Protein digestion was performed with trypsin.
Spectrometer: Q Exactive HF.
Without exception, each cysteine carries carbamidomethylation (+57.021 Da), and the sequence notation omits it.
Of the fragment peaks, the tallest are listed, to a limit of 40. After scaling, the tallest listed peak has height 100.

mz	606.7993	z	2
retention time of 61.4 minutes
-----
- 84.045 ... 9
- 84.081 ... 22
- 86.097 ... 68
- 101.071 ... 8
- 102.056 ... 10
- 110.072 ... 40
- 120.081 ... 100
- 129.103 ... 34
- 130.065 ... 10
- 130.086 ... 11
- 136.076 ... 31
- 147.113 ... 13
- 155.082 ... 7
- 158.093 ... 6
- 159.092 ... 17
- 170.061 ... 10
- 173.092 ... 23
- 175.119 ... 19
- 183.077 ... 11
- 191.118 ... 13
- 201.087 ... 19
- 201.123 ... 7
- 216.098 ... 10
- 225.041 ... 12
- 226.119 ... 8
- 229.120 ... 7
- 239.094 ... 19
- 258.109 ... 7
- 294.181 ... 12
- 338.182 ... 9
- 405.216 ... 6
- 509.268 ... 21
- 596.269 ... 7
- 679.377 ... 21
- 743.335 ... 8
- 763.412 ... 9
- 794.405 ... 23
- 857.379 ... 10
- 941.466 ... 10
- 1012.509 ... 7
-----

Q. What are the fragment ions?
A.
- y1 +K, 147.11
- y2 +F, 294.18
- y4 +SQ, 509.27
- y6 +GI, 679.38
- y7 +D, 794.41
- y8 +F, 941.47
- y9 +A, 1012.51
- b2 +EA, 201.09
- y1-H2O, 129.10
- y1-NH3, 130.09
- y3-NH3, 405.22
- b2-H2O, 183.08
- a1, 102.06
- a2, 173.09
- internal IS, 201.12
- internal SQ, 216.10
- immonium E-H2O, 84.05
- immonium K-NH3, 84.08
- immonium L/I, 86.10
- immonium Q, 101.07
- immonium F, 120.08

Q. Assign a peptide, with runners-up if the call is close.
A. EAAFDGISQFK (0.99)

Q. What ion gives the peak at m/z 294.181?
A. Identity of m/z 294.181: y2 - the last 2 residues (FK), charge 1+.

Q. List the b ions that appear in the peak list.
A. b2.

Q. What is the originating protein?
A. Xaa-Pro dipeptidase (DPMN_175637, A0A9D4IG83), residues 161 to 171.